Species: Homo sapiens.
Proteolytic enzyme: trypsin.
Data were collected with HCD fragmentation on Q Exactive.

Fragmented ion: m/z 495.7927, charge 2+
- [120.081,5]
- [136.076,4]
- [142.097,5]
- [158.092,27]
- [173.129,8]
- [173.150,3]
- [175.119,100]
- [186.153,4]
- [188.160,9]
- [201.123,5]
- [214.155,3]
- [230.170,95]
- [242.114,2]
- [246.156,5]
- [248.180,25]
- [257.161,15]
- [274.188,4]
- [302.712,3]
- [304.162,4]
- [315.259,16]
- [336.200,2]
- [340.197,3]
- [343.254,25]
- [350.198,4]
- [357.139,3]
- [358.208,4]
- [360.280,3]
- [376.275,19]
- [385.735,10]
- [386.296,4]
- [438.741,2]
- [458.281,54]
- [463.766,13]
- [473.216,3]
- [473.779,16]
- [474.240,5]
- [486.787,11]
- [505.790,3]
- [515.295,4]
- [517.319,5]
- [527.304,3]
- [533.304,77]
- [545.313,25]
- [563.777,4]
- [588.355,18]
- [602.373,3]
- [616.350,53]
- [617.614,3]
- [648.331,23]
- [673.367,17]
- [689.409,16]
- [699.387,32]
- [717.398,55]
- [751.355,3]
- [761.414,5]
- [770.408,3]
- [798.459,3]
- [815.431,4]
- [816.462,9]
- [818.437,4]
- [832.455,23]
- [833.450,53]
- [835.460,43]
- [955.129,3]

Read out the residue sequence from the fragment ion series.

The 2+ precursor ion, m/z 495.7927, has neutral mass 989.571 Da.

Stepping through the y ions from the C-terminus, beginning from water plus a proton (19.018):
y1 175.119: +156.101 = R
y2 274.188: +99.069 = V
y 533.304: +259.116 = a gap (could be C(+57.02) + V, or M + Q, in either order)
y 648.331: +115.027 = D
Final y -> MH+: 342.25 = L/I with the terminal +229.16

b series, N-terminal residue first, counted from a proton (1.007):
b1 343.254: +342.247 = L/I with the terminal +229.16
b2 458.281: +115.027 = D
b3 545.313: +87.032 = S
b4 616.350: +71.037 = A
b5 717.398: +101.048 = T
b6 816.462: +99.064 = V
Delta (MH+ - H2O - last b): 156.11 = R

Spectrum assigned to (tmt)-LDSATVR (calc. 989.571 Da). Telling L from I takes more than these masses.

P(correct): 99%
Annotated peaks: 175.12 [y(1)], 274.19 [y(2)], 533.30 [y(5)], 648.33 [y(6)], 343.25 [b(1)], 458.28 [b(2)], 545.31 [b(3)], 616.35 [b(4)], 717.40 [b(5)], 816.46 [b(6)], 158.09 [y(1)-NH3], 257.16 [y(2)-NH3], 358.21 [y(3)-NH3], 515.30 [y(5)-H2O], 527.30 [b(3)-H2O], 699.39 [b(5)-H2O], 798.46 [b(6)-H2O], 315.26 [a(1)], 517.32 [a(3)], 588.36 [a(4)], 486.79 [precursor-H2O++], 173.13 [internal-TV-CO], 201.12 [internal-TV], 230.17 [tag ion]